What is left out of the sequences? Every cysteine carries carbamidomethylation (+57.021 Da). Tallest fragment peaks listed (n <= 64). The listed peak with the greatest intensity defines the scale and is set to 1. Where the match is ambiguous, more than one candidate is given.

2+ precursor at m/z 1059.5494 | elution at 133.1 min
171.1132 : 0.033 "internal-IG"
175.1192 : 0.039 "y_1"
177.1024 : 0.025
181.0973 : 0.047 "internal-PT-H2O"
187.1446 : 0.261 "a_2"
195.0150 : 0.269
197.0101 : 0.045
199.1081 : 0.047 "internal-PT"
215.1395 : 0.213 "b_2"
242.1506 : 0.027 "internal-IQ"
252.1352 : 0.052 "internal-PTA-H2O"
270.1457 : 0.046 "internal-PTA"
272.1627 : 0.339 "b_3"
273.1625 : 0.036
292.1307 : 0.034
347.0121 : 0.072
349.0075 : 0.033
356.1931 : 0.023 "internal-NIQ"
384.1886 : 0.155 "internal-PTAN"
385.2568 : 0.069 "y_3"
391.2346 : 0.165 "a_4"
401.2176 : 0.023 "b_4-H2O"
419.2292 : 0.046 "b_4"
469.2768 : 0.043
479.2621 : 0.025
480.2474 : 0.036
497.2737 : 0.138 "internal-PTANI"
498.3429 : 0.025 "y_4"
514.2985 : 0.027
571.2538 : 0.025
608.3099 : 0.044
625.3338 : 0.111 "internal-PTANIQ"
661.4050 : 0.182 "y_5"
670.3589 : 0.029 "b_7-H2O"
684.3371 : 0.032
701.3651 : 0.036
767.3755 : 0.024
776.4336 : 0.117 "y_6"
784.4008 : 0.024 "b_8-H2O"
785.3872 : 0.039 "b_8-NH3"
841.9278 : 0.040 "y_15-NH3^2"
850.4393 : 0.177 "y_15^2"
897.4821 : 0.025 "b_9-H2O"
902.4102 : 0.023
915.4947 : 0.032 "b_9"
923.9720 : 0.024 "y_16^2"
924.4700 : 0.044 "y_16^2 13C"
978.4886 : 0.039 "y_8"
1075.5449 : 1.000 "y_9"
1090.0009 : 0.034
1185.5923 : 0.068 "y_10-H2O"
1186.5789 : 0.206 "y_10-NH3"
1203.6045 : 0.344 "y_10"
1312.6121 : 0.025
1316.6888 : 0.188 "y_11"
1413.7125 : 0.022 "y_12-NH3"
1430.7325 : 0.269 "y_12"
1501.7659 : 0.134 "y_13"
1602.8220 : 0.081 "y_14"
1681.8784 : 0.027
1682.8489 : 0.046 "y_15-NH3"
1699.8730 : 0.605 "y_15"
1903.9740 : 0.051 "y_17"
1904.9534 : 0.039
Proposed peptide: TIGFPTANIQPSDDYLLPR, probability 99%
Mods: none
Theoretical neutral mass: 2117.0793 Da
Error: +2.3 ppm
Share of listed intensity explained: 86%
Bonds covered: 15 of 18
Observed mass: 2117.084 Da
Order not shown by the fragments: T1-I2, S12-D13, L17-P18

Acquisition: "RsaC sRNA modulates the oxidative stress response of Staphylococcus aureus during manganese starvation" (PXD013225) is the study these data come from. Species: Staphylococcus aureus. Cytoplasmic protein extracts from cells grown 6 h, trypsin digestion, label-free spectral count nanoLC-MS/MS (TripleTOF 5600 or Q Exactive), in triplicate. Experimental condition: material: cytoplasmic proteins; method: label-free nanoLC-MS/MS. Cleavage enzyme: trypsin.